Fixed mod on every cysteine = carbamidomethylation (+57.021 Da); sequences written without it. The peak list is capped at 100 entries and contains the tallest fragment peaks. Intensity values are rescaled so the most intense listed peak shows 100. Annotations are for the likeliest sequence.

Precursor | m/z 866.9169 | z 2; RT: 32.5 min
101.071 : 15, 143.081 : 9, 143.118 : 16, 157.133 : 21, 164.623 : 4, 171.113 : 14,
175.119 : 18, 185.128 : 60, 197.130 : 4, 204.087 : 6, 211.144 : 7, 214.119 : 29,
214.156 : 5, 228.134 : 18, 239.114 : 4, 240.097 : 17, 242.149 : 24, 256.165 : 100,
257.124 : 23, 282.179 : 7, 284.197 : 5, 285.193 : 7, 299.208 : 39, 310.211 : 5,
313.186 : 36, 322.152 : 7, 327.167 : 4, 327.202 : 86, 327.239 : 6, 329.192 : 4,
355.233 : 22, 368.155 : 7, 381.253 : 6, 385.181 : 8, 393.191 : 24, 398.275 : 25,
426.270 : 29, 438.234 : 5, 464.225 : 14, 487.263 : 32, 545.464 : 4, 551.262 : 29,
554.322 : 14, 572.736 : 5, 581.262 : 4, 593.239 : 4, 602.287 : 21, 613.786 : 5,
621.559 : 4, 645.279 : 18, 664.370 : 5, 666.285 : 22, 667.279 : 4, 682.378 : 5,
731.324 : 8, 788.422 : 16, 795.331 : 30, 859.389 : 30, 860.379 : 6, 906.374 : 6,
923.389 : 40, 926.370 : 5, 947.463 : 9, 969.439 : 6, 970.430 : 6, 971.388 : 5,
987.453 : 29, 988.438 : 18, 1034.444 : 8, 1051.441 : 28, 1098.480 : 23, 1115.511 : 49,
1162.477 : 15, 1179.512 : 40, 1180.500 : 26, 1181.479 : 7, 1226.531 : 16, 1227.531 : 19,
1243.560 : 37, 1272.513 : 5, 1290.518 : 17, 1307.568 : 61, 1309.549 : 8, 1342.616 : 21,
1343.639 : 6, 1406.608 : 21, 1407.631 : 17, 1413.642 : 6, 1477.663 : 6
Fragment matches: 101.07 (Imm-Q), 143.08 (int. AA), 143.12 (int. AV-CO), 157.13 (a2), 171.11 (int. AV), 175.12 (y1), 185.13 (b2), 214.12 (int. AAA), 228.13 (int. VQ), 242.15 (int. AAV), 256.17 (b3), 257.12 (int. QQ), 299.21 (a4), 313.19 (int. AAAV), 322.15 (y2), 327.20 (b4), 329.19 (y3-CH4SO), 385.18 (int. QQQ), 393.19 (y3), 398.28 (a5), 426.27 (b5), 464.23 (y4), 487.26 (y5-CH4SO), 551.26 (y5), 554.32 (b6), 581.26 (y10-H2O++), 602.29 (y6-CH4SO), 645.28 (y11-H2O++), 664.37 (b7-H2O), 666.29 (y6), 682.38 (b7), 795.33 (y7), 859.39 (y8-CH4SO), 906.37 (y8-NH3), 923.39 (y8), 987.45 (y9-CH4SO), 1051.44 (y9), 1115.51 (y10-CH4SO), 1162.48 (y10-NH3), 1179.51 (y10), 1243.56 (y11-CH4SO), 1290.52 (y11-NH3), 1307.57 (y11), 1406.61 (y12), 1477.66 (y13)
Putative peptide: LAAAVQQQQEDSAAM(+15.99)R, secure, 99%
Modifications: oxidation on M15; Calculated mass: 1731.8210 Da; Error: -1.0 ppm; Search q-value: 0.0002; Measured neutral mass: 1731.819 Da

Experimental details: The sample was taken from Chlorella vulgaris. Conditions of this sample: material: whole cells; treatment: spark discharge; extract: pellet; time: directly processed. Protein digestion was performed with trypsin. Tandem mass spectra were obtained on Q Exactive by means of HCD fragmentation.